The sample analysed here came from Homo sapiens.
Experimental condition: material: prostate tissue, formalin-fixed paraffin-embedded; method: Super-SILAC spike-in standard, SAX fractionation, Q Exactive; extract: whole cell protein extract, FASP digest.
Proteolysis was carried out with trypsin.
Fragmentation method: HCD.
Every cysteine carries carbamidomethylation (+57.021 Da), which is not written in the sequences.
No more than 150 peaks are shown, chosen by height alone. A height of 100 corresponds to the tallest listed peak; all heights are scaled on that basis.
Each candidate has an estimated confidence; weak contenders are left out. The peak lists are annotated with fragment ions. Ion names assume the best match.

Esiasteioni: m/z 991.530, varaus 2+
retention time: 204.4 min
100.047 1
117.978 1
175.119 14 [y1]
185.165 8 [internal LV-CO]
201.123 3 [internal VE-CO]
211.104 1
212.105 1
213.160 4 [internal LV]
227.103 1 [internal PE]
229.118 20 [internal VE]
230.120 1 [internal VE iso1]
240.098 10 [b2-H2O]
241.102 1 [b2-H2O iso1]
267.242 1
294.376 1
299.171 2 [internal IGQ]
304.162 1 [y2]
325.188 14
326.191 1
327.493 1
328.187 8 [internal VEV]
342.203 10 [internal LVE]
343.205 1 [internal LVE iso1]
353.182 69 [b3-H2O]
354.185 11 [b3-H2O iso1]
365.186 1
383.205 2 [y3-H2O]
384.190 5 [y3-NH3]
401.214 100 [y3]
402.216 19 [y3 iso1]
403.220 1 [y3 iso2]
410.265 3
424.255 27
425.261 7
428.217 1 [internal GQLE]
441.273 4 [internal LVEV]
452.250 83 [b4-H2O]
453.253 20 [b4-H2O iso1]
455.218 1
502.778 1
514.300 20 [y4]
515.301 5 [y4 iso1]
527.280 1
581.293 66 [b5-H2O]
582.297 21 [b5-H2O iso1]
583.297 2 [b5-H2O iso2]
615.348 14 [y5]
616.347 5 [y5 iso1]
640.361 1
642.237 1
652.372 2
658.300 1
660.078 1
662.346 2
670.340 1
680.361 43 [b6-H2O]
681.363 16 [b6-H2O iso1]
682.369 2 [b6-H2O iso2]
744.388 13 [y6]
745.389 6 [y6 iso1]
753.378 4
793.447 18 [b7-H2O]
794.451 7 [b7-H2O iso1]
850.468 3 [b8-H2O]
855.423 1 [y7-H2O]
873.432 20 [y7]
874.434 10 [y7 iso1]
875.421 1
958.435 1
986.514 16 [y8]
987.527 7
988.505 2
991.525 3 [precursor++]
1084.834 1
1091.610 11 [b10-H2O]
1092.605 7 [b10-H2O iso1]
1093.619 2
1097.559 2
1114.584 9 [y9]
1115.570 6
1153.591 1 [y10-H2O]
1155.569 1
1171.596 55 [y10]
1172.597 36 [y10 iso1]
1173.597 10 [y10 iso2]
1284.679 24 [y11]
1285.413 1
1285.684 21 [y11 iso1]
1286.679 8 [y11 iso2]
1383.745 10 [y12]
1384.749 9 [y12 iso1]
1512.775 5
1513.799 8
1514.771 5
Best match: Q[Deamidated]QLVEVIGQLEETLPER (confidence 90%)
Modified residues: deamidation on Q1
Elemental formula: C86H144N22O31
Theoretical neutral mass: 1981.0368 Da
Matched intensity: 88%
Cleavages seen: 12 of 16
Protein match: Synemin (SYNM, O15061)
Protein's organism: Homo sapiens
Order not shown by the fragments: Q1-E5